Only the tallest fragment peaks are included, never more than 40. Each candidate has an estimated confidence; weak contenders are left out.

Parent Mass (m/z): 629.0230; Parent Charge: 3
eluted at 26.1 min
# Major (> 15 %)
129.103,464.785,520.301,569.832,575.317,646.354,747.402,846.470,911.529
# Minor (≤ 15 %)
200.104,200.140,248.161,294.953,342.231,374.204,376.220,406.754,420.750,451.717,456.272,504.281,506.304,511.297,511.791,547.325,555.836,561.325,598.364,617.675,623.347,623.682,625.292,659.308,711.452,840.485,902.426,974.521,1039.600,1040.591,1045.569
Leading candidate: KAAKAQLEAQVTAAQGATK (confidence 99%)
Modified residues: none
Formula: C80H141N25O27
Calculated monoisotopic mass: 1884.0429 Da
Mass error: +2.3 ppm
Matched intensity: 83%
Protein match: Protein FAM9A (FAM9A, Q8IZU1)
Organism: Homo sapiens
Peak annotations: {"y8+": 747.402, "y9+": 846.470, "y7+": 646.354, "b10++": 520.301, "y6+": 575.317, "b9+": 911.529, "y1-H2O+": 129.103, "b11++": 569.832, "y10+": 974.521, "int(AQ)": 200.104, "p-NH3+++ isotope": 623.682, "b8+": 840.485, "b10-NH3++": 511.791, "p-NH3+++": 623.347, "b9++": 456.272, "b10+": 1039.600, "y4+": 376.220, "y11+": 1045.569, "y5+": 504.281, "b6+": 598.364, "b8++": 420.750, "b2+": 200.140, "b11-NH3++": 561.325, "y8++": 374.204, "y2+": 248.161, "b7+": 711.452, "b10-H2O++": 511.297}

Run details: Organism of origin: Homo sapiens. Protein cleavage by trypsin. Ions fragmented via HCD.